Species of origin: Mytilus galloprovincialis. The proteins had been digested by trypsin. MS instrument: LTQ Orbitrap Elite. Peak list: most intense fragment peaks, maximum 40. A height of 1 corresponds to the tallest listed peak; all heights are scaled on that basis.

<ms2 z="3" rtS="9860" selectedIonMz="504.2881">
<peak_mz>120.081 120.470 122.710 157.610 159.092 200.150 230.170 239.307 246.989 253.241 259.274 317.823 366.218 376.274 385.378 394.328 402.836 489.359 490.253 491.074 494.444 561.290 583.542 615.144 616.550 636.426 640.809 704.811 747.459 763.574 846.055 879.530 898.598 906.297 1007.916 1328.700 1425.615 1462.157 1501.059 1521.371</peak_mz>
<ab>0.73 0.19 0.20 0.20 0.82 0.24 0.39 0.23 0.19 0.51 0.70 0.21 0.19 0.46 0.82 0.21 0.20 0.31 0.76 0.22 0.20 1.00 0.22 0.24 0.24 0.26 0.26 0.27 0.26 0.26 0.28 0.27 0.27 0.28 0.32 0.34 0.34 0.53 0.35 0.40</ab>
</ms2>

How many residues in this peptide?
Residue count: 8.

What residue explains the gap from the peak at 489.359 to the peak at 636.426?
They sit 147.067 apart, and that matches phenylalanine (F) (residue mass 147.068).

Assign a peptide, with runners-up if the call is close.
#1 [+229.1629]-EMAWQFLK[+229.1629] [probable, 95%]

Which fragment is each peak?
376.274 y1 | 489.359 y2 | 636.426 y3 | 490.253 b2 | 561.290 b3 | 747.459 y4-NH3 | 120.081 immonium F | 159.092 immonium W | 230.170 cleaved tag

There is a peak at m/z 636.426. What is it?
Peak m/z 636.426 -> y3: the last 3 residues (FLK), charge 1+.

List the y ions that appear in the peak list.
y1, y2 and y3.